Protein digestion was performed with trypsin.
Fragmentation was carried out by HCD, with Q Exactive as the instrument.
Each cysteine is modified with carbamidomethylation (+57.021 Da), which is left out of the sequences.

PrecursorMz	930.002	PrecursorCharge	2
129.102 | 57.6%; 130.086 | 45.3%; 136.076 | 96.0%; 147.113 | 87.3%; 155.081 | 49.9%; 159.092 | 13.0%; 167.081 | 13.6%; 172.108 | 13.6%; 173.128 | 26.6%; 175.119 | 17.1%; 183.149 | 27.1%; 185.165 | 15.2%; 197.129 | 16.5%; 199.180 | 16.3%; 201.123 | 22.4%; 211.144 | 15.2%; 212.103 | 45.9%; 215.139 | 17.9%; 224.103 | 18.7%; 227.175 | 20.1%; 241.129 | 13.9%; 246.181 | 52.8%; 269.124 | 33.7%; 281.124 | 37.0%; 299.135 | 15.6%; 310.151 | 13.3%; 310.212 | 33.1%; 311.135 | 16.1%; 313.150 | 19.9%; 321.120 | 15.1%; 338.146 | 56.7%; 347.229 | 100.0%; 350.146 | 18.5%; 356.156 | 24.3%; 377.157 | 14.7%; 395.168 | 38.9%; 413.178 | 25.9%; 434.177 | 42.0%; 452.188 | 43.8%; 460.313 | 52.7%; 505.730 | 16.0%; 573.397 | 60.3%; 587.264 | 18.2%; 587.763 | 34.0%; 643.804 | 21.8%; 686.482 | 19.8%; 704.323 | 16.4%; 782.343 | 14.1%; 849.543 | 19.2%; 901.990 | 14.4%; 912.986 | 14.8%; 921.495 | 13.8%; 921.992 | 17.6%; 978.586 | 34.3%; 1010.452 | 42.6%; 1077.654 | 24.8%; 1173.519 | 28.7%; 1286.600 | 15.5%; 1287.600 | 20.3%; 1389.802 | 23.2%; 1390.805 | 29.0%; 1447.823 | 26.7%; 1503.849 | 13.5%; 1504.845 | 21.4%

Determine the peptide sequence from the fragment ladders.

In neutral form, the 2+ precursor at m/z 930.002 has a mass of 1857.989 Da.

Starting from water plus a proton (19.018), the y series reads from the C-terminus:
y1 147.113: +128.095 = K
y2 246.181: +99.068 = V
y3 347.229: +101.048 = T
y4 460.313: +113.084 = L/I
y5 573.397: +113.084 = L/I
y6 686.482: +113.085 = L/I
y7 849.543: +163.061 = Y
y8 978.586: +129.043 = E
y9 1077.654: +99.068 = V
y ion 1389.802: +312.148 = an unassigned stretch
y ion 1503.849: +114.047 = possibly N, or G + G
Difference between MH+ and the last y ion: 355.15 = an unassigned stretch

b series (read from the N-terminus; start 1.007, a proton):
b2 155.081: +154.074 = a gap (could be G + P, in either order)
b3 212.103: +57.022 = G
b4 269.124: +57.021 = G
b5 356.156: +87.032 = S
b6 413.178: +57.022 = G
b ion 782.343: +369.165 = an unassigned stretch
b ion 1010.452: +228.109 = a gap (could be D + L/I, or E + V, or M + P, in either order)
b ion 1173.519: +163.067 = Y
b ion 1286.600: +113.081 = L/I

b 413.178 plus y 1389.802 differs from the neutral mass plus two protons by 57.02 = G

Sequence with mass gaps: [gap 154.074]GGSGG[gap 312.148]VEYLLLTVK. Each L may be isoleucine.

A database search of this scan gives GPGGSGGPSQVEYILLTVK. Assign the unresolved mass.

The gap of 154.074 is GP, calculated 154.074.
The gap of 312.148 is PSQ, calculated 312.143.
Whole peptide: calculated 1857.984 Da, measured 1857.989.

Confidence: 0.85
Could also be: PGGGSGGPSQVEYILLTVK, probability 0.10
Ions assigned (first sequence):
- y(1), 147.113
- y(2), 246.181
- y(3), 347.229
- y(4), 460.313
- y(5), 573.397
- y(6), 686.482
- y(7), 849.543
- y(8), 978.586
- y(9), 1077.654
- y(12), 1389.802
- y(14), 1503.849
- b(2), 155.081
- b(3), 212.103
- b(4), 269.124
- b(5), 356.156
- b(6), 413.178
- b(10), 782.343
- b(12), 1010.452
- b(13), 1173.519
- b(14), 1286.600
- y(1)-H2O, 129.102
- y(1)-NH3, 130.086
- b(5)-H2O, 338.146
- b(6)-H2O, 395.168
- b(7)-H2O, 452.188
- a(4), 241.129
- internal TV-CO, 173.128
- internal LT-H2O, 197.129
- internal IL-CO, 199.180
- internal TV, 201.123
- internal LT, 215.139
- internal IL, 227.175
- internal PGGS, 299.135
- internal PSQ, 313.150
- internal PSQVEY, 704.323
- immonium Y, 136.076
- b(14) isotope, 1287.600
- y(12) isotope, 1390.805
- y(14) isotope, 1504.845